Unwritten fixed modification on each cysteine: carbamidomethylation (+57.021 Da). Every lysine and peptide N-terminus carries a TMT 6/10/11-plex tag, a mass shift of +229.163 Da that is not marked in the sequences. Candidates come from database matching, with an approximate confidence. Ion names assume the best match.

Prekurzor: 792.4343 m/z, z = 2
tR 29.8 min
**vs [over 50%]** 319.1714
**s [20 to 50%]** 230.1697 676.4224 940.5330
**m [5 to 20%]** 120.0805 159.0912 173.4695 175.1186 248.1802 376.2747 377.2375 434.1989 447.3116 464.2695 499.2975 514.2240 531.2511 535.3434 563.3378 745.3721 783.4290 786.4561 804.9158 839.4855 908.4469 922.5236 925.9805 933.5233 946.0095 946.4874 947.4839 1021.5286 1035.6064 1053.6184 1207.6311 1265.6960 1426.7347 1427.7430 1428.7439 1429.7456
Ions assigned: 175.12 y(1) +R; 319.17 y(3) +SG; 434.20 y(4) +N[Deamidated]; 531.25 y(5) +P; 908.45 y(8) +YTI; 1021.53 y(9) +L; 1207.63 y(11) +SV; 377.24 b(1) +F; 464.27 b(2) +S; 563.34 b(3) +V; 676.42 b(4) +L; 839.49 b(5) +Y; 940.53 b(6) +T; 1053.62 b(7) +I; 1265.70 b(9) +PN[Deamidated]; 514.22 y(5)-NH3; 922.52 b(6)-H2O; 1035.61 b(7)-H2O; 535.34 a(3); 783.43 parent-H2O++; 120.08 imm. F; 230.17 tag ion
Top candidate: FSVLYTIPN[Deamidated]SGR - very high
PTMs: deamidation on N9
Molecular formula: C70[13C]4H115N16[15N]O21
Calculated monoisotopic mass: 1582.8558 Da
Bond coverage: 10 of 11
Protein match: Probable endonuclease LCL3 (CTHT_0013430, G0S1F7)

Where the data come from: The sample was obtained from Thermochaetoides thermophila. Sample conditions: strain: CGMCC 3.17990; material: mycelium; medium: CCM medium; time: 3 days growth; temperature: 30, 50 and 55 °C mixed in one TMT set; fraction: 4. The proteins underwent trypsin digestion. For these measurements the instrument was Q Exactive Plus and fragmentation was done by HCD.